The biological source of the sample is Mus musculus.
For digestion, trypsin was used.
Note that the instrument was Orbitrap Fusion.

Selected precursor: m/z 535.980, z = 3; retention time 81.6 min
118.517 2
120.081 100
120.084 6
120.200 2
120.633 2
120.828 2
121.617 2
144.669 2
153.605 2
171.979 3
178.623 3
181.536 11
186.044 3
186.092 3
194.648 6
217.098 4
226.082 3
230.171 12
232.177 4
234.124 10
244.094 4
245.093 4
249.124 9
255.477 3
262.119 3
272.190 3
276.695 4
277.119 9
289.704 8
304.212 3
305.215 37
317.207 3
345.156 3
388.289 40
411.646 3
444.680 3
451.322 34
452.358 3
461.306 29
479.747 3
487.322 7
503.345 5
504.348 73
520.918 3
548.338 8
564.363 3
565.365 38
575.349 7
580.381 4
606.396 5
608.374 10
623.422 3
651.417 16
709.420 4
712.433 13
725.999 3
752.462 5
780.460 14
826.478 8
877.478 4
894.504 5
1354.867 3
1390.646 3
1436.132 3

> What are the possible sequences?
AK[+304.2071]FENFNK[+304.2071]
Confidence: high

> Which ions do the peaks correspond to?
y1 +K[+304.2071] (451.32); y2 +N (565.37); y3 +F (712.43); y4 +N (826.48); b2 +AK[+304.2071] (504.35); b3 +F (651.42); b4 +E (780.46); b5 +N (894.50); y2-NH3 (548.34); b2-NH3 (487.32); b3-H2O^2 (317.21); b5-NH3 (877.48); a3 (623.42); a4 (752.46); internal EN-H2O (226.08); internal NF-CO (234.12); internal EN (244.09); internal FE-CO (249.12); internal NF (262.12); internal FE (277.12); internal K[+304.2071]F (580.38); internal K[+304.2071]FE (709.42); immonium F (120.08); cleaved tag (305.22)

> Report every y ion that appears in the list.
y1, y2, y3 and y4.

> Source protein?
Neurofascin (Nfasc, Q810U3), residues 292 to 299.

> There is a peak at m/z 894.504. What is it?
Assignment for m/z 894.504: b5, i.e. the first 5 residues (AKFEN), charge 1+.